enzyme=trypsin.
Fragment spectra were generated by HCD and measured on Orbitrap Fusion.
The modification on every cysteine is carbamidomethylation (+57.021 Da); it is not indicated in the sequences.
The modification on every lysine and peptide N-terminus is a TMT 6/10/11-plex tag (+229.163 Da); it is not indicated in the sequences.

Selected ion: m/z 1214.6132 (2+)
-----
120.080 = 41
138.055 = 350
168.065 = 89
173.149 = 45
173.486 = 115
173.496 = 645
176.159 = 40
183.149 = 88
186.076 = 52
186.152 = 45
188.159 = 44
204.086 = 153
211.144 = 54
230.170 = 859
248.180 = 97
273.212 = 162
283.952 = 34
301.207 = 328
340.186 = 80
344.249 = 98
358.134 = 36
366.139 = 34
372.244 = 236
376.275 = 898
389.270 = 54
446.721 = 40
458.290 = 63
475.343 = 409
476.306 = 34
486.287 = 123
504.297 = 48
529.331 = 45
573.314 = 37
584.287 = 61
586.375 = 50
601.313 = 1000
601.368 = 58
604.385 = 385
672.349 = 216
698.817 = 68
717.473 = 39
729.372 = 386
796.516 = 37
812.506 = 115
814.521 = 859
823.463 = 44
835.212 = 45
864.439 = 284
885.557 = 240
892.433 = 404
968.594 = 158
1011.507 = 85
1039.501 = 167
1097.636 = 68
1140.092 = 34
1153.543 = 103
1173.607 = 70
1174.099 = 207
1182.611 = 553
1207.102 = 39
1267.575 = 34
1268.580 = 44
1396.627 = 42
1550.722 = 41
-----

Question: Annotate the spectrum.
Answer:
- 376.28: y1
- 475.34: y2
- 604.39: y3
- 717.47: y4
- 814.52: y5
- 885.56: y6
- 301.21: b1
- 372.24: b2
- 486.29: b3
- 601.31: b4
- 672.35: b5
- 729.37: b6
- 892.43: b7
- 1039.50: b8
- 1153.54: b9
- 1396.63: b11
- 586.38: y3-H2O
- 796.52: y5-H2O
- 968.59: y7-CH4SO
- 1097.64: y8-CH4SO
- 584.29: b4-NH3
- 273.21: a1
- 344.25: a2
- 458.29: a3
- 573.31: a4
- 864.44: a7
- 1011.51: a8
- 1182.61: prec-CH4SO++
- 183.15: internal PI-CO
- 211.14: internal PI
- 340.19: internal PIE
- 358.13: internal NNE
- 120.08: imm F
- 230.17: cleaved tag

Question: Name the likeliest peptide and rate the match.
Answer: AANDAGYFNNEM[Oxidation]APIEVK
ID confidence: 99%
Next best: none in contention